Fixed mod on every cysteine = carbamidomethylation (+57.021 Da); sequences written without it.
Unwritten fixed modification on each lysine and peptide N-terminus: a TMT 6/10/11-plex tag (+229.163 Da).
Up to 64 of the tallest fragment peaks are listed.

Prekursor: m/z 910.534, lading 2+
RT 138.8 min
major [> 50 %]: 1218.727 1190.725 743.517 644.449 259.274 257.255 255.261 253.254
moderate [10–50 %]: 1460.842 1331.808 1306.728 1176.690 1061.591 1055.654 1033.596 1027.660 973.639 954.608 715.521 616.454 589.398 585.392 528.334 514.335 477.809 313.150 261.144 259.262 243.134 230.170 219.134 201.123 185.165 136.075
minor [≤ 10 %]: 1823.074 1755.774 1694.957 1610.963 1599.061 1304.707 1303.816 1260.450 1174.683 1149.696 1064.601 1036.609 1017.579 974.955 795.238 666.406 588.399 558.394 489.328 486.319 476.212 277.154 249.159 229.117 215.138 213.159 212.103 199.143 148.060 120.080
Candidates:
1) GKVPNTYLEVLE 0.99
Formula: C78[13C]8H140N16[15N]2O24
Theoretical neutral mass: 1819.0497 Da
Intensity explained: 46%
Bonds covered: 9 of 11
Neutral mass: 1819.053 Da
Peak assignments: 644.449 b2, 1218.727 b7, 743.517 b3, 1190.725 a7, 230.170 tag ion, 1460.842 b9, 715.521 a3, 136.075 immonium Y, 1055.654 b6, 616.454 a2, 261.144 y2, 954.608 b5, 528.334 b6^2, 1331.808 b8, 313.150 int. PNT, 243.134 y2-H2O, 1027.660 a6, 666.406 b8^2, 148.060 y1, 476.212 int. PNTY, 1303.816 a8

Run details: The sample was sourced from Mytilus galloprovincialis. Sample details: run type: fraction series; material: hemocytes; tmt mix: 5 control and 5 Vibrio splendidus infected pools; fraction: high pH fraction 5. The protease here was trypsin. The mass spectrometer used for acquisition was LTQ Orbitrap Elite.